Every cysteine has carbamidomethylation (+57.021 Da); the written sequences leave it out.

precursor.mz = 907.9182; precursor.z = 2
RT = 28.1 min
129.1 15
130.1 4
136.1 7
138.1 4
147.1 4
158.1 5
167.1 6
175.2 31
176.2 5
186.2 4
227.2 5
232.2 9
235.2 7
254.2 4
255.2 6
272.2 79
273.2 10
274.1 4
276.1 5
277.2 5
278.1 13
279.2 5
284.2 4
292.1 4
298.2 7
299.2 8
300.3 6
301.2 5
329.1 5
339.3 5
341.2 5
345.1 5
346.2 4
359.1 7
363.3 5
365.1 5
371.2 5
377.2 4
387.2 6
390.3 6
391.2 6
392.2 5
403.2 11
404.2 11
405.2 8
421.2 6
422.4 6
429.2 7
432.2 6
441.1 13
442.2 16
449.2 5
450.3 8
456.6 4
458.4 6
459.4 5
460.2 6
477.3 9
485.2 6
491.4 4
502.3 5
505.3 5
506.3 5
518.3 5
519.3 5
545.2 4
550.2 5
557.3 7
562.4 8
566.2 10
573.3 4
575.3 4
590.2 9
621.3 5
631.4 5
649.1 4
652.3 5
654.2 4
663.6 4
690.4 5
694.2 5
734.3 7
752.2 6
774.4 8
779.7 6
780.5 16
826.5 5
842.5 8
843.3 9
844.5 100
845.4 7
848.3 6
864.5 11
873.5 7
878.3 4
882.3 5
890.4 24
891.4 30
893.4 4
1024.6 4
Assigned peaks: Imm-Y at 136.1, y1 at 175.2, b2 at 186.2, y2-18 at 254.2, y2-17 at 255.2, y2 at 272.2, y3 at 387.2, a5 at 449.2, b5-17 at 460.2, b5 at 477.3, y5-18 at 557.3, a6 at 562.4, b6-17 at 573.3, y5 at 575.3, b6 at 590.2, y6 at 690.4, y7-17 at 774.4, b10 at 1024.6
Proposed peptide: ANGPHLYSSPTDSTDPR
How sure: 0.99
Molecular formula: C76H115N23O29
Precursor mass error: -0.7 ppm
Bonds covered: 9 of 16
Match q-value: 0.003
From protein: PHD finger protein 12 (PHF12, Q96QT6)
Residues: 547-563
Measured neutral mass: 1813.822 Da
Residues whose order the peaks leave open: A1-N2, G3-H5, Y7-P10, S13-T14

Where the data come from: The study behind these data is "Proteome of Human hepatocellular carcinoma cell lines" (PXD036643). Organism(s): Homo sapiens. Recorded for this sample: run type: fraction series; strain: HCCLM3; material: cultured cells; health: hepatocellular carcinoma; medium: DMEM with 10% fetal bovine serum; extract: whole-cell lysate tryptic peptides, high-pH reversed-phase fractionated; fraction: 2. Peptides were produced with trypsin as the protease. Which instrument and fragmentation? Q Exactive HF and HCD. The fragment scans are low resolution (about ±0.5 m/z).